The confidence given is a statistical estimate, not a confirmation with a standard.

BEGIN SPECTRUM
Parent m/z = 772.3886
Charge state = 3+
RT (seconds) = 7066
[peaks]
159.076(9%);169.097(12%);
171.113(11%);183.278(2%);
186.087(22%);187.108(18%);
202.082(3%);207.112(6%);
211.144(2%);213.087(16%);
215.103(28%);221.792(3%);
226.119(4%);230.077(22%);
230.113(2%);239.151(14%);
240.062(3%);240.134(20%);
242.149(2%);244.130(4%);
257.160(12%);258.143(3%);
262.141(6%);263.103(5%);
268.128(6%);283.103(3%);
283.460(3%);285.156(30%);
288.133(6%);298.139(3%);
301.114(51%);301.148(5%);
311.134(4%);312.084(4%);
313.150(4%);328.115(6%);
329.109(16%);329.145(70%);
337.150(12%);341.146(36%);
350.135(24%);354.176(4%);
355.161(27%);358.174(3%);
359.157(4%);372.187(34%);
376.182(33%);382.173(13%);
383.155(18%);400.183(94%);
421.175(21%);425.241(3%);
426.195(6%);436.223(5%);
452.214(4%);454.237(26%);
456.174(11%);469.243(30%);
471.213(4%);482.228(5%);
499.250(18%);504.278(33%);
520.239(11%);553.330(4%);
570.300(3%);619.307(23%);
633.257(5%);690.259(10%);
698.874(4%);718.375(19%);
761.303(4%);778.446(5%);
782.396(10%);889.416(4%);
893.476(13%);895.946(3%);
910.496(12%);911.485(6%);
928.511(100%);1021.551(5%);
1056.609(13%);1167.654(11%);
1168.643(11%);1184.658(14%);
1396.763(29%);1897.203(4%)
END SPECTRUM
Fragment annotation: 159.076 = internal-AS | 171.113 = internal-AV | 186.087 = internal-NA | 187.108 = a2 | 202.082 = internal-DN-CO | 211.144 = internal-PI | 213.087 = internal-DP | 215.103 = b2 | 230.077 = internal-DN | 240.134 = internal-VAS-H2O | 242.149 = internal-AVA | 244.130 = y2-H2O | 257.160 = internal-QK | 258.143 = internal-VAS | 262.141 = y2 | 263.103 = internal-FD | 285.156 = internal-NAV | 301.114 = internal-DNA | 301.148 = a3 | 311.134 = b3-H2O | 328.115 = internal-DPD | 329.145 = b3 | 341.146 = internal-PDQ | 350.135 = internal-SFD | 358.174 = y3-H2O | 359.157 = y3-NH3 | 372.187 = a4 | 376.182 = y3 | 382.173 = b4-H2O | 383.155 = b4-NH3 | 400.183 = b4 | 421.175 = internal-ASFD | 425.241 = internal-PIVD | 456.174 = internal-DPDQ | 469.243 = internal-PDQK | 482.228 = b5-NH3 | 499.250 = b5 | 504.278 = y4 | 619.307 = y5 | 698.874 = y12 2+ | 718.375 = y6 | 910.496 = y8-H2O | 911.485 = y8-NH3 | 928.511 = y8 | 1056.609 = y9 | 1167.654 = y10-NH3 | 1184.658 = y10 | 1396.763 = y12
Possible sequences:
1) VDNAVASFDPDQKPIVDKNDK (0.99)
Mods: none
Calculated mass: 2314.1441 Da
Precursor mass error: -0.1 ppm
Matched intensity: 78%
Protein: Cytotoxin associated protein A (cagA, C8YSD1)
Location: 37-57
Species: Helicobacter pylori
Measured neutral mass: 2314.144 Da
Residues the ladder does not order: V1-D2, A6-D9, P10-D11, P14-I15, D20-K21

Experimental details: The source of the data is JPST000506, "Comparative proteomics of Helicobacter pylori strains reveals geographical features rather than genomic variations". The sample: organism: Helicobacter pylori. Protein cleavage by trypsin.